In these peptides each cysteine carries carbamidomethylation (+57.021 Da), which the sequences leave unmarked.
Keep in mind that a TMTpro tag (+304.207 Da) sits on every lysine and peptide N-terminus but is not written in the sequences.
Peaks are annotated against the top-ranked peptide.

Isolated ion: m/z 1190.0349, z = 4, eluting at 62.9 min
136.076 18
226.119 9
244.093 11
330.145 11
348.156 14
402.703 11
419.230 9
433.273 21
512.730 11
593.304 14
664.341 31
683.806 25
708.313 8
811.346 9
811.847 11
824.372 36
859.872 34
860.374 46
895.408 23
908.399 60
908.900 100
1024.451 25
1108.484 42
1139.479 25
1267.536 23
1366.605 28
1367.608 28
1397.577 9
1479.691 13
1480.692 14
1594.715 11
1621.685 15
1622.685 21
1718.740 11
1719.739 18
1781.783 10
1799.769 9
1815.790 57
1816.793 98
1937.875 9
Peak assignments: 1108.484: y10, 1621.685: y14, 811.346: y14^2, 1718.740: y15 +P, 859.872: y15^2, 1815.790: y16 +P, 908.399: y16^2, 433.273: b1 +Q, 593.304: b2 +C, 664.341: b3 +A, 824.372: b4 +C, 895.408: b5 +A, 1024.451: b6 +E, 1139.479: b7 +D, 1267.536: b8 +Q, 1366.605: b9 +V, 1479.691: b10 +L, 1594.715: b11 +D, 226.119: internal PQ, 244.093: internal DQ, 330.145: internal PSY-H2O, 348.156: internal PSY, 708.313: internal PPPQCQ, 136.076: immonium Y, 811.847: y14^2 isotope, 860.374: y15^2 isotope, 908.900: y16^2 isotope, 1367.608: b9 isotope, 1480.692: b10 isotope, 1622.685: y14 isotope, 1719.739: y15 isotope, 1816.793: y16 isotope
Putative peptide: QCACAEDQVLDADGVTCLANPSYVPPPQCQPGEFACANSR
Chance of being right: 90%
Chemical formula: C191[13C]7H307N55[15N]2O69S5; Theoretical neutral mass: 4756.1045 Da; Explained intensity: 91%; Backbone bonds with an ion: 15 of 39; Protein match: Prolow-density lipoprotein receptor-related protein 1 (LRP1, Q07954); Taxon: Homo sapiens; Measured neutral mass: 4756.110 Da

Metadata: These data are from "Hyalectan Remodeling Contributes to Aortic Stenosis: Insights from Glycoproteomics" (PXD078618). Sample from Homo sapiens. Experimental condition: material: aortic valve leaflet; extract: guanidine HCl extract, glycopeptide enriched (HILIC-Z); multiplexed groups: control valve, noncalcified and calcified regions of diseased valve, pooled reference. Protein cleavage by trypsin. Run on Orbitrap Ascend, fragmented with HCD.